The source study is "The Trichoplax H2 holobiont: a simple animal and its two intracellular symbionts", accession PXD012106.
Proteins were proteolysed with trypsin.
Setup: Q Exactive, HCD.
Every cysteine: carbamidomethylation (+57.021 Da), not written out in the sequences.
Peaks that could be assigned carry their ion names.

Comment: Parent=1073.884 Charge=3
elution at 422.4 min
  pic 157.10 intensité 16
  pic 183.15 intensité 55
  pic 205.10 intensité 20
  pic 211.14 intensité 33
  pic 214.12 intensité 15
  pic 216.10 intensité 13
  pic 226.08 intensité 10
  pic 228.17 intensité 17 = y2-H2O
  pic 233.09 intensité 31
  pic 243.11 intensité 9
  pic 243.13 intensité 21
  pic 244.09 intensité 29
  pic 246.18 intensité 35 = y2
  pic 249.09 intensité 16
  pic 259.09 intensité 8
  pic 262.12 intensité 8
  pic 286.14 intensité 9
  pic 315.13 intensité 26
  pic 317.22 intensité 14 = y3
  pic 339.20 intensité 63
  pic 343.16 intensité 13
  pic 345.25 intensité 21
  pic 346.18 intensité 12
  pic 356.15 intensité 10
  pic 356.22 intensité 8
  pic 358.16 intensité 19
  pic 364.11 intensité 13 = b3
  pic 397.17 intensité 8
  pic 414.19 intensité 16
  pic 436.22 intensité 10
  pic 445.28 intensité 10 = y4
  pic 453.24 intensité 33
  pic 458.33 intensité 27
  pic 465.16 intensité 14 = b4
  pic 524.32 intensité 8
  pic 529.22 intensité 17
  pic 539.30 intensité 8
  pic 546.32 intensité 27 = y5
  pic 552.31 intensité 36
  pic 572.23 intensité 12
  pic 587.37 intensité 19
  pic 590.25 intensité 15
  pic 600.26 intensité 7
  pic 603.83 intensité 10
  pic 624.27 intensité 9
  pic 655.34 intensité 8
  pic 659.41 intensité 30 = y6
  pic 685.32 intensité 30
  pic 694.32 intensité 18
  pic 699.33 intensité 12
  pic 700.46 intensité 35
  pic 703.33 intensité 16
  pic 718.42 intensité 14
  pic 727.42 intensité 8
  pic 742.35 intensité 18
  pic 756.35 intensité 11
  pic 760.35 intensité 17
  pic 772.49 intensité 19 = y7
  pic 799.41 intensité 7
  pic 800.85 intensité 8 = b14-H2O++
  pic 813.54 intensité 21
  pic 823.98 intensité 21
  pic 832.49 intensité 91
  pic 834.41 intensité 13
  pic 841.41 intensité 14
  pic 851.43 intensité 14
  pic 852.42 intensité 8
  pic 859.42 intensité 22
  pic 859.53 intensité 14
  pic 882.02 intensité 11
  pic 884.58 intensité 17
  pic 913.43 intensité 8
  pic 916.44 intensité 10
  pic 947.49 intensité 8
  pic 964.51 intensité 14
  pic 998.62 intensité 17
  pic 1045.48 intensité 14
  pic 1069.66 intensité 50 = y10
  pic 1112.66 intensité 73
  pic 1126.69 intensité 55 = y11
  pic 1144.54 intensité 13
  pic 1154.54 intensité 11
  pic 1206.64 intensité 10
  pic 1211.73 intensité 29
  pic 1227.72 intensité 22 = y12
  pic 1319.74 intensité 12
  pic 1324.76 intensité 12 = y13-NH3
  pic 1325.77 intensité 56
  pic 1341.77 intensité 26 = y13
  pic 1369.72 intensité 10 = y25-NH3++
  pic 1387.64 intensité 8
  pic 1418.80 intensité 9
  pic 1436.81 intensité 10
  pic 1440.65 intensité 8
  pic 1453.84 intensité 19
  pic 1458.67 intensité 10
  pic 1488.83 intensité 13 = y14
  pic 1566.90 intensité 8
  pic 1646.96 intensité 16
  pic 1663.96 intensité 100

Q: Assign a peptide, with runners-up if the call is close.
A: SEM[Oxidation]TPEELAKVEEELFNTGPLSILTQAVK
Confidence: secure, 99%
Another precursor seems to contribute: TMLEDLGVGEVNEAVPLQNVNNAILELVVK (3+), giving b2 233.09; y3 345.25; b3 346.18; y4 458.33; y5 587.37; b5 590.25; y6 700.46; b6 703.33; b7 760.35; y7 813.54; b8 859.42; y8 884.58; b9 916.44; y9 998.62; b10 1045.48; y10 1112.66; y11 1211.73; y12 1325.77; b13 1387.64; y13 1453.84; b14 1458.67; y15 1663.96